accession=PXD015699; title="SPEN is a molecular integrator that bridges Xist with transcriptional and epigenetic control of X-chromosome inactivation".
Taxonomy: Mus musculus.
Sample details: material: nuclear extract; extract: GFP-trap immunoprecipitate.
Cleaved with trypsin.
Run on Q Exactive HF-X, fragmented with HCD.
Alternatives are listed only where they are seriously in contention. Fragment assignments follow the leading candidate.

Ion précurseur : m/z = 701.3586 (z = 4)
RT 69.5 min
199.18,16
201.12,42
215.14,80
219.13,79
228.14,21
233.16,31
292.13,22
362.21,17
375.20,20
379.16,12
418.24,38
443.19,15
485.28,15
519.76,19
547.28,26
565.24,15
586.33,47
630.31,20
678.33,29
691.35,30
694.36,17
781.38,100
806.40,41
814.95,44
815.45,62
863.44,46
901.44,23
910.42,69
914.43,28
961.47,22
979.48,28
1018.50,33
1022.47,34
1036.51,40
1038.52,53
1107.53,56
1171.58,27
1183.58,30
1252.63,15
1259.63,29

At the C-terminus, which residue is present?
Arginine, symbol R.

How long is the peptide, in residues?
Its length is 25 residues.

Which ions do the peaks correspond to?
201.12  int(LS)
215.14  b2
362.21  b3
418.24  y4
519.76  y9++
547.28  y5
691.35  y12++
694.36  y6
781.38  y7
806.40  y14++
863.44  y23+++
910.42  y8
914.43  y16++
1022.47  y18++
1038.52  y9
1107.53  y20++
1171.58  y21++

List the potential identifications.
TLFVKGLSEDTTEETLKESFEGSVR (99%)

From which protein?
Nucleolin (Ncl, P09405), residues 570 to 594.

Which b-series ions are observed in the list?
b2 and b3.

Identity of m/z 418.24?
Identity of m/z 418.24: y4 - the last 4 residues (GSVR), charge 1+.